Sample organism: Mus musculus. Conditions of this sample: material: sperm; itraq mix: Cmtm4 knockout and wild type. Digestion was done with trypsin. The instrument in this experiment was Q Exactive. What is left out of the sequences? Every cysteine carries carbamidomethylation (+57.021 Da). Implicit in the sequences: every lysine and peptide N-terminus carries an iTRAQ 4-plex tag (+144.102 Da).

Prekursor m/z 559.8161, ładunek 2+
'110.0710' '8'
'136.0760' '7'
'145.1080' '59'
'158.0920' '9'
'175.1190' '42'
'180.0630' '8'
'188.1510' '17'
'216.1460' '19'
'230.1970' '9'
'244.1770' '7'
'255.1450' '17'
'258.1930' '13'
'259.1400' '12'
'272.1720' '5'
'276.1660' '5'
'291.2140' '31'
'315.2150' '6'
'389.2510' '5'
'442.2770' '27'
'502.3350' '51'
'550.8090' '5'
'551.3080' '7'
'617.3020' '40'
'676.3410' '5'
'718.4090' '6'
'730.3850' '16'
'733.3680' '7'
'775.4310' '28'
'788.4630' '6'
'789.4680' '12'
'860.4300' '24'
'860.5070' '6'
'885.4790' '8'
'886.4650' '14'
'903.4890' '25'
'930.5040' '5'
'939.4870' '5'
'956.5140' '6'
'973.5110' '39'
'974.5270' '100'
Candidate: AQGTDLLTR (almost certain)
Mods: only the fixed ones; Elemental formula: C44[13C]3H83N14[15N]O16; Calculated monoisotopic mass: 1117.6213 Da; Precursor mass error: -3.3 ppm; Backbone bonds with an ion: 7 of 8; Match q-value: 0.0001; Protein: Tektin-like protein 1 (Tektl1, Q9D4K7); Residues: 416-424; Species: Mus musculus; Precursor neutral mass: 1117.618 Da
Peak assignments: 175.12: y1, 276.17: y2, 389.25: y3, 502.34: y4, 718.41: y6, 775.43: y7, 903.49: y8, 216.15: b1, 617.30: b5, 730.39: b6, 158.09: y1-NH3, 259.14: y2-NH3, 885.48: y8-H2O, 886.47: y8-NH3, 188.15: a1, 550.81: precursor-H2O(2+), 551.31: precursor-NH3(2+), 145.11: whole tag